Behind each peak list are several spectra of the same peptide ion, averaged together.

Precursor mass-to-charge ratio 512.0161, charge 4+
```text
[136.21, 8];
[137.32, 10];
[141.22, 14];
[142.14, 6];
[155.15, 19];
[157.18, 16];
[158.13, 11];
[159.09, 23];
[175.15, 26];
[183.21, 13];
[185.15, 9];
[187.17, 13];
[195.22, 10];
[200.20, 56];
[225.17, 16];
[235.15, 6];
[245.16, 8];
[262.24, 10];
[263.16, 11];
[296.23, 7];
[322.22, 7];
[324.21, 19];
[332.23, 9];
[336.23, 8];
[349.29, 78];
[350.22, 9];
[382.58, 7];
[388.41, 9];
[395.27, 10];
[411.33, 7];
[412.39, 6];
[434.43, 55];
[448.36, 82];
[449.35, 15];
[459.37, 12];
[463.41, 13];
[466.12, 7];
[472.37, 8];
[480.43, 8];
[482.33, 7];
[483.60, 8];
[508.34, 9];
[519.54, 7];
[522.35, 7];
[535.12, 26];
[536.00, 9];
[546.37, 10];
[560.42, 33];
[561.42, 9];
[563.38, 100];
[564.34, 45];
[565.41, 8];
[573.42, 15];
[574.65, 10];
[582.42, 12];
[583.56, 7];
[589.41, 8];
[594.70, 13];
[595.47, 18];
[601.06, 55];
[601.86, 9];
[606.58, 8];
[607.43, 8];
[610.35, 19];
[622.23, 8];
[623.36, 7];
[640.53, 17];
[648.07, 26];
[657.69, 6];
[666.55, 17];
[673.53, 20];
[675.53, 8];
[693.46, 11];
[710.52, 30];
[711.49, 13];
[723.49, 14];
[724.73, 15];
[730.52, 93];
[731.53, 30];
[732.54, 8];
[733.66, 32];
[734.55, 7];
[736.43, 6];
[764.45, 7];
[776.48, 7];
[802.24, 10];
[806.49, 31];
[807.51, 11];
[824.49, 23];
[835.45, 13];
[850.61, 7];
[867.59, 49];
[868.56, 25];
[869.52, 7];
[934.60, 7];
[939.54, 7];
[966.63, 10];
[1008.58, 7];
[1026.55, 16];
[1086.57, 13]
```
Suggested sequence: NIQSHWNQAVHGLTANVR, probability 0.99
Mods: none
Molecular formula: C88H137N31O26
Theoretical neutral mass: 2044.0351 Da
Share of listed intensity explained: 40%
Bonds covered: 12 of 17
Order not fixed by the main ion series: N1-S4, N7-Q8, N16-V17
Ions assigned: 157.18 y1-H2O, 159.09 Imm-W, 175.15 y1, 200.20 a2, 388.41 y3, 434.43 y8^2, 459.37 y4, 519.54 y10^2, 560.42 y5, 561.42 y5 iso1, 563.38 b5-NH3, 564.34 b5-NH3 iso1, 640.53 y12^2, 673.53 y6, 730.52 y7, 731.53 y7 iso1, 733.66 y13^2, 802.24 y14^2, 850.61 y8-NH3, 867.59 y8, 868.56 y8 iso1, 966.63 y9, 1008.58 b8

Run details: Sample: Zea mays. The peptide ions were fragmented by HCD. Fragments were measured at unit resolution, so match them within 0.5 m/z.